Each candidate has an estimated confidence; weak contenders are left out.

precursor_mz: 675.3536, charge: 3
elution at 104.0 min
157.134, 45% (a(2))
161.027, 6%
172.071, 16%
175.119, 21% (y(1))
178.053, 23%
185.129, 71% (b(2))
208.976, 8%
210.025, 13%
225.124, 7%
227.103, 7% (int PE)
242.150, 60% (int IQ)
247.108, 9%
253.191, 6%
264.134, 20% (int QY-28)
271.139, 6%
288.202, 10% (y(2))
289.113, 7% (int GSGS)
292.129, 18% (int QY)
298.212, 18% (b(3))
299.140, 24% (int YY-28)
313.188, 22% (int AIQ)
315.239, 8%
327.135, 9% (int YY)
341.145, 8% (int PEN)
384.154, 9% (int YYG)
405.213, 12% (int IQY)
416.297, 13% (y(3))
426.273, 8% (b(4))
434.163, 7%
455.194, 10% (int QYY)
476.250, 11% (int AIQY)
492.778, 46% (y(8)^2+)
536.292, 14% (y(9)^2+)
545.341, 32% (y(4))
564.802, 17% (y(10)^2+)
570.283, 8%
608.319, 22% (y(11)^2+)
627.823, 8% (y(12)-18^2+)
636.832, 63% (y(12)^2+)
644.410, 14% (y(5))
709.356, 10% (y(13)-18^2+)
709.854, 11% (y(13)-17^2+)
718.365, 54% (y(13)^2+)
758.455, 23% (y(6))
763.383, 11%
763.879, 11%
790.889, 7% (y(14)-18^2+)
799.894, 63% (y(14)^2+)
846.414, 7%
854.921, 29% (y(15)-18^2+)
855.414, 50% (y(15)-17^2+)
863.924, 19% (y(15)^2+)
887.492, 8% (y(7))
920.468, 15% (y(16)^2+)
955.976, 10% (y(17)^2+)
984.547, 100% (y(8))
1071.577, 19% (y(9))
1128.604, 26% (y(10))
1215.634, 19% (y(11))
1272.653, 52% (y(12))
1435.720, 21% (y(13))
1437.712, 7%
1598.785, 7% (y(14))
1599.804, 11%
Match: IAIQYYGSGSPENVEKIR - 0.99
PTMs: none
Calculated mass: 2023.0375 Da
Precursor mass error: +0.7 ppm
Share of listed intensity explained: 87%
Stretches of unproven order: none

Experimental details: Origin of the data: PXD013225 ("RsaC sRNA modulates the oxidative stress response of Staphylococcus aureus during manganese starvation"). The sample analysed here came from Staphylococcus aureus. Experimental condition: material: cytoplasmic proteins; method: label-free nanoLC-MS/MS. Digested with trypsin.